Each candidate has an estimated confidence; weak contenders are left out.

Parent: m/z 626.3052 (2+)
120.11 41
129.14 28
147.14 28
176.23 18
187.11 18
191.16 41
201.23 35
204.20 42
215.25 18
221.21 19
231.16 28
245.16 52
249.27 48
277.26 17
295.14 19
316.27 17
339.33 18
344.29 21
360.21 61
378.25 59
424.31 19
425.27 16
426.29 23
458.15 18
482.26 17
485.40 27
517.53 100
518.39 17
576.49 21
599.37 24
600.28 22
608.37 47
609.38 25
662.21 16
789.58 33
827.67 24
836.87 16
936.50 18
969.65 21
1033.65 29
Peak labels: y10++ = 517.53, y2 = 204.20, imm(F) = 120.11, a2 = 191.16, b2-H2O = 201.23, y8 = 789.58, y10 = 1033.65, y1 = 147.14, y1-H2O = 129.14, y6 = 576.49, y9 = 936.50, b3 = 316.27
Leading candidate: AFPM[+15.9949]VNASVDGK (prob. 99%)
Chemical formula: C54H86N14O18S
Calculated mass: 1250.5965 Da
Matched intensity: 37%
Bonds covered: 6 of 11
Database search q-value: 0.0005
Order taken from the database: A1-F2, V5-N6, A7-D10

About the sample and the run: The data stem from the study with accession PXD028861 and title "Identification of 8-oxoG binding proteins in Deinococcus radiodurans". The analysed material came from Deinococcus radiodurans R1 = ATCC 13939 = DSM 20539. Experimental condition: strain: R1 (ATCC 13939); material: whole-cell lysate; genotype: wild type; treatment: 8-oxoG-modified RNA bait; medium: TGY; time: harvested at OD600 0.8; extract: RNA affinity pull-down eluate. The protease here was trypsin. Method used for fragmentation: HCD. Fragment masses are of low resolution, good to about 0.5 m/z.